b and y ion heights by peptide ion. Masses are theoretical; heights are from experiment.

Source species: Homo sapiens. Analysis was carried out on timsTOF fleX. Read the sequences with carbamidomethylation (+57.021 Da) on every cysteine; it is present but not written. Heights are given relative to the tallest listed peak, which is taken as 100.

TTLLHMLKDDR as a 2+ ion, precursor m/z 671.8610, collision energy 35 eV
914.451: 25.5 "y7"
1027.535: 100.0 "y8"
1053.576: 25.5 "b9"
1140.619: 93.6 "y9"
1168.603: 51.1 "b10"

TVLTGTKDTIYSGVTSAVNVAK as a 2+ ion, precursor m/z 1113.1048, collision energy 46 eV
945.536: 22.2 "y10"
1030.578: 100.0 "b10"
1032.568: 61.1 "y11"
1193.641: 53.7 "b11"
1195.632: 64.8 "y12"

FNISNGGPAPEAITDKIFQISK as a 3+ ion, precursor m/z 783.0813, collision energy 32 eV
857.972: 23.5 "y16(2+)"
858.410: 26.8 "b9"
886.483: 12.9 "y17(2+)"
936.978: 29.6 "b18(2+)"
943.505: 33.0 "y18(2+)"
987.021: 100.0 "y19(2+)"
1043.563: 13.4 "y20(2+)"

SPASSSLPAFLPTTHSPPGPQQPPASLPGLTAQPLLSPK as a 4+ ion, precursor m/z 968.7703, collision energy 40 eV
791.399: 46.3 "b16(2+)"
843.993: 69.4 "y17(2+)"
853.514: 100.0 "y8"
908.022: 94.4 "y18(2+)"
916.963: 27.8 "b19(2+)"
945.468: 42.6 "b10"
954.562: 18.5 "y9"
1029.518: 50.0 "b21(2+)"
1058.552: 13.0 "b11"
1093.547: 69.4 "b22(2+)"
1221.720: 29.6 "y12"

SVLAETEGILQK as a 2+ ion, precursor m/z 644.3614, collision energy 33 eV
558.361: 23.3 "y5"
787.383: 21.8 "b8"
788.451: 9.5 "y7"
900.467: 13.2 "b9"
917.494: 26.2 "y8"
988.531: 100.0 "y9"
1101.615: 12.6 "y10"

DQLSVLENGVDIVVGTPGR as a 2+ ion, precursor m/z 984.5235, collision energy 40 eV
899.447: 68.2 "b8"
913.510: 15.1 "y9"
956.468: 31.8 "b9"
1055.537: 66.7 "b10"
1069.600: 16.7 "y11"
1183.643: 100.0 "y12"

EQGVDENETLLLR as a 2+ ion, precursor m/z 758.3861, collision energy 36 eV
414.198: 12.2 "b4"
615.419: 38.9 "y5"
772.311: 62.2 "b7"
858.504: 38.9 "y7"
901.353: 45.6 "b8"
987.547: 47.8 "y8"
1102.574: 100.0 "y9"
1115.485: 32.2 "b10"

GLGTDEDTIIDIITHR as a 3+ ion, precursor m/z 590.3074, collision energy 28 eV
688.278: 44.0 "b7"
754.421: 23.9 "y6"
789.326: 28.4 "b8"
867.505: 9.2 "y7"
902.410: 60.5 "b9"
980.589: 72.5 "y8"
1015.494: 14.7 "b10"
1081.636: 68.8 "y9"
1130.521: 100.0 "b11"
1196.663: 43.1 "y10"

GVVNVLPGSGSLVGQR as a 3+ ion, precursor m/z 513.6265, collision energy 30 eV
582.361: 14.5 "b6"
860.458: 30.6 "y9"
880.489: 13.3 "b10"
957.511: 100.0 "y10"
967.521: 26.0 "b11"
1070.595: 20.2 "y11"
1080.605: 46.2 "b12"

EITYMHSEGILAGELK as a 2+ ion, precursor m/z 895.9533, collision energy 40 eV
775.344: 100.0 "b6"
929.530: 81.6 "y9"
991.419: 49.0 "b8"
1016.562: 61.2 "y10"
1153.621: 63.3 "y11"
1284.662: 26.5 "y12"

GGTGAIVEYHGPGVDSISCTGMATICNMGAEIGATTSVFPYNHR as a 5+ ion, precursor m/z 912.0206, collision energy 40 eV
686.337: 62.4 "y5"
805.894: 45.5 "b17(2+)"
860.426: 54.5 "y16(2+)"
932.474: 31.2 "y7"
979.949: 83.1 "b20(2+)"
982.968: 88.3 "y18(2+)"
985.474: 92.2 "b10"
1019.506: 46.8 "y8"
1062.983: 74.0 "y19(2+)"
1119.525: 100.0 "y20(2+)"
1120.553: 39.0 "y9"